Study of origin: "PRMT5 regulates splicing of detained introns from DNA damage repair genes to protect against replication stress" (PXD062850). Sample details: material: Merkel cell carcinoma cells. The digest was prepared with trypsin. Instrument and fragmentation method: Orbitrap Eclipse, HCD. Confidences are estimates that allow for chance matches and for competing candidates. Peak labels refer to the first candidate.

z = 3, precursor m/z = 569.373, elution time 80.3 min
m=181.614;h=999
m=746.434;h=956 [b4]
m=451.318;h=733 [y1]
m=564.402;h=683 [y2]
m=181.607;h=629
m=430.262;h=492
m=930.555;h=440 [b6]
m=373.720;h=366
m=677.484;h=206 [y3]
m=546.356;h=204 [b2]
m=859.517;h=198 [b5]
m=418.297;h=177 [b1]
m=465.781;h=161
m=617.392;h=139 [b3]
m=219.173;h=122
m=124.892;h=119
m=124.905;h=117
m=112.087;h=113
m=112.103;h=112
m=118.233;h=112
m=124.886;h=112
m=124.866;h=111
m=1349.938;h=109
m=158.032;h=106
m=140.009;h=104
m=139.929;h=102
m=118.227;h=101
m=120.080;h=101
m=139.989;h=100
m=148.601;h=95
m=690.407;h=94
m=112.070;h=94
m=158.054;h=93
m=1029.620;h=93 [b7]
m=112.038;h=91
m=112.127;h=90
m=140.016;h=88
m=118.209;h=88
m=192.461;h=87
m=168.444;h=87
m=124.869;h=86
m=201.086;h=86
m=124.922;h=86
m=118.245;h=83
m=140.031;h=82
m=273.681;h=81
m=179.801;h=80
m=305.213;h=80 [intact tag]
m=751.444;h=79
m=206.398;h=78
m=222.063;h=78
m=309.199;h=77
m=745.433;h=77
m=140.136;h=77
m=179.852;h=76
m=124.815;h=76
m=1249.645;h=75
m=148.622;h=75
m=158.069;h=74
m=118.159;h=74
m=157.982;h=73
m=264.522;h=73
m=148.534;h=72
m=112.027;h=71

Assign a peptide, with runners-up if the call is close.
* [+304.2071]-IQAELAVILK[+304.2071] (prob. 0.99)

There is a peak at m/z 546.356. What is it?
Ion: b2. m/z: 546.356. Corresponds to the first 2 residues (IQ), charge 1+.